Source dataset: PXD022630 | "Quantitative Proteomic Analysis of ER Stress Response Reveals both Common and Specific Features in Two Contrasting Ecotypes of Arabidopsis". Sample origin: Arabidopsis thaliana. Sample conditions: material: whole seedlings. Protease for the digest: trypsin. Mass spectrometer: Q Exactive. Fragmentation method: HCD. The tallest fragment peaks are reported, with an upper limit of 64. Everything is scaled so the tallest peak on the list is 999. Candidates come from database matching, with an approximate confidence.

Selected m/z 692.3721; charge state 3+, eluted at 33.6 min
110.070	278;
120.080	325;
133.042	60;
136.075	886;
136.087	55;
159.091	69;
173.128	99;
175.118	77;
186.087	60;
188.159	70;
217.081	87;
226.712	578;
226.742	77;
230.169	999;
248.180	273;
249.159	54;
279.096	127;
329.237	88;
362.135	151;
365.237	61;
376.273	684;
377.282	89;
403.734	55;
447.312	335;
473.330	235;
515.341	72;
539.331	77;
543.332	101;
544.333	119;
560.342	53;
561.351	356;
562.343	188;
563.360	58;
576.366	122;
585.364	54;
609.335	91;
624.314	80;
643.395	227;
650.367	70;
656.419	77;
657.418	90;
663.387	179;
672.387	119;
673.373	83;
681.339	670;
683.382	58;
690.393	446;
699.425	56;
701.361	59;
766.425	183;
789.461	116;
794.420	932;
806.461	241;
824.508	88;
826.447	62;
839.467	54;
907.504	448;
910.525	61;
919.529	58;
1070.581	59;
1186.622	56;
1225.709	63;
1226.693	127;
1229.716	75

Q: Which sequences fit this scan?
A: {"(+229.16)-SSGYGLIYDTVENAK(+229.16)": 0.99}

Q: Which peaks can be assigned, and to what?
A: 136.075 is immonium Y | 186.087 is internal NA | 217.081 is internal DT | 230.169 is cleaved tag | 279.096 is internal YD | 376.273 is y1 | 377.282 is y1 13C | 447.312 is y2 | 561.351 is y3 | 624.314 is b4 | 672.387 is y4-H2O | 673.373 is y4-NH3 | 681.339 is b5 | 690.393 is y4 | 766.425 is a6 | 789.461 is y5 | 794.420 is b6 | 907.504 is b7

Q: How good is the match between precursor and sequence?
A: The calculated value is m/z 692.3736, and the resulting error is -2.1 ppm.

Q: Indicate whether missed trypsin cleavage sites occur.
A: No.

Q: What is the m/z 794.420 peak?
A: mz=794.420; ion=b6; description=the first 6 residues (SSGYGL), charge 1+

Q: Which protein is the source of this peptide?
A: Small ribosomal subunit protein eS24y (RPS24B, Q8LC83), residues 71 to 85 (not unique: other genes encoding it, 1).